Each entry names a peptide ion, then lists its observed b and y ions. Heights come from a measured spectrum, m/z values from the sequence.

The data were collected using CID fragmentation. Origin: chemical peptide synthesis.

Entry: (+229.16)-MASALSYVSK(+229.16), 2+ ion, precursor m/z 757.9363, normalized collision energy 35
(361.211,39%) [b1]
(376.276,100%) [y1]
(432.248,39%) [b2]
(463.308,66%) [y2]
(498.800,4%) [y7^2+]
(519.280,43%) [b3]
(542.316,6%) [y8^2+]
(562.376,73%) [y3]
(590.317,71%) [b4]
(703.401,82%) [b5]
(725.440,65%) [y4]
(790.433,33%) [b6]
(812.472,99%) [y5]
(925.556,62%) [y6]
(953.496,27%) [b7]
(996.593,24%) [y7]
(1052.565,35%) [b8]
(1083.625,44%) [y8]
(1139.597,19%) [b9]
(1154.662,46%) [y9]

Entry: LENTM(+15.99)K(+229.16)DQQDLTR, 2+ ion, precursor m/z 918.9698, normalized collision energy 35
(389.251,41%) [y3]
(504.278,4%) [y4]
(603.305,1%) [b8^2+]
(616.843,4%) [y8^2+]
(632.336,4%) [y5]
(667.335,3%) [b9^2+]
(690.361,4%) [y9^2+]
(724.848,3%) [b10^2+]
(740.885,7%) [y10^2+]
(760.395,100%) [y6]
(797.906,38%) [y11^2+]
(831.914,4%) [b12^2+]
(862.428,6%) [y12^2+]
(875.422,37%) [y7]
(962.518,4%) [b6]
(1077.545,47%) [b7]
(1232.680,6%) [y8]
(1333.662,4%) [b9]
(1448.689,18%) [b10]
(1480.763,1%) [y10]
(1561.773,1%) [b11]
(1662.821,3%) [b12]

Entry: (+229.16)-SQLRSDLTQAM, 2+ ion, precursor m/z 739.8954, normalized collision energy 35
(317.202,3%) [b1]
(349.154,2%) [y3]
(401.243,2%) [b5^2+]
(445.261,6%) [b2]
(450.202,4%) [y4]
(458.756,62%) [b6^2+]
(515.298,8%) [b7^2+]
(517.769,1%) [y9^2+]
(558.345,7%) [b3]
(563.286,2%) [y5]
(565.822,7%) [b8^2+]
(581.798,2%) [y10^2+]
(629.851,100%) [b9^2+]
(665.370,85%) [b10^2+]
(714.446,4%) [b4]
(916.505,15%) [b6]
(921.446,4%) [y8]
(1029.589,6%) [b7]
(1034.530,4%) [y9]
(1130.637,5%) [b8]
(1162.589,3%) [y10]
(1258.695,5%) [b9]
(1329.732,1%) [b10]

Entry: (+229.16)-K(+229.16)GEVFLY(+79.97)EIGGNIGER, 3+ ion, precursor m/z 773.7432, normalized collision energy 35
(294.218,3%) [b1^2+]
(304.162,2%) [y2]
(322.728,4%) [b2^2+]
(361.183,9%) [y3]
(387.250,65%) [b3^2+]
(436.784,48%) [b4^2+]
(472.743,2%) [y9^2+]
(474.267,5%) [y4]
(510.318,100%) [b5^2+]
(566.860,68%) [b6^2+]
(587.428,7%) [b1]
(588.310,10%) [y5]
(594.258,3%) [y10^2+]
(644.450,4%) [b2]
(645.331,28%) [y6]
(650.800,3%) [y11^2+]
(688.375,34%) [b7^2+]
(702.353,82%) [y7]
(724.334,12%) [y12^2+]
(752.896,84%) [b8^2+]
(809.438,43%) [b9^2+]
(815.437,29%) [y8]
(837.949,26%) [b10^2+]
(866.901,7%) [y15^2+]
(872.561,12%) [b4]
(923.481,22%) [b12^2+]
(944.480,24%) [y9]
(980.023,16%) [b13^2+]
(1008.534,8%) [b14^2+]
(1019.629,10%) [b5]
(1073.055,20%) [b15^2+]
(1132.713,5%) [b6]
(1187.509,23%) [y10]
(1300.593,24%) [y11]
(1375.743,1%) [b7]
(1447.662,17%) [y12]
(1504.785,1%) [b8]
(1546.730,6%) [y13]